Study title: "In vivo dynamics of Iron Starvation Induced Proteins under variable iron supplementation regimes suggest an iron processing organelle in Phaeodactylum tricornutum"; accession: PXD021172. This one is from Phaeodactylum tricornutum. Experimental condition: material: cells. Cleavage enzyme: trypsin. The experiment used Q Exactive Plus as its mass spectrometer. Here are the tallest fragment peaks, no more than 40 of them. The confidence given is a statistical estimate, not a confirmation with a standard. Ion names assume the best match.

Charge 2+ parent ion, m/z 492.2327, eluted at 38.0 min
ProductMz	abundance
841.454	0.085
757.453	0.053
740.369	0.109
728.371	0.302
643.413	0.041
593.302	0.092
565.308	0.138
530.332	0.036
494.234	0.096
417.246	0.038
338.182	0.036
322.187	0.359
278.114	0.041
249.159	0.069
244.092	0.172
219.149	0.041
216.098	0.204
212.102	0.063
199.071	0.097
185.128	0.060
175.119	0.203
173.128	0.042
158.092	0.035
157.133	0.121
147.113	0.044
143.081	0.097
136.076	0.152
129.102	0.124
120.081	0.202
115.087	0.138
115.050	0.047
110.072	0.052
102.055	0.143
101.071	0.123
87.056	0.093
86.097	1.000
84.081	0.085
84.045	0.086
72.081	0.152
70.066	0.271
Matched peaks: 72.081 imm. V, 84.045 imm. E-H2O, 87.056 a1, 102.055 imm. E, 115.050 b1, 120.081 imm. F, 158.092 y1-NH3, 175.119 y1, 216.098 a2, 244.092 b2, 322.187 y2, 494.234 y4, 593.302 y5, 740.369 y6
Peptide matches:
1. [Carbamidomethyl]-GEFVGDFR | likely, 75%
2. GE[Carbamidomethyl]FVGDFR | long shot, 15%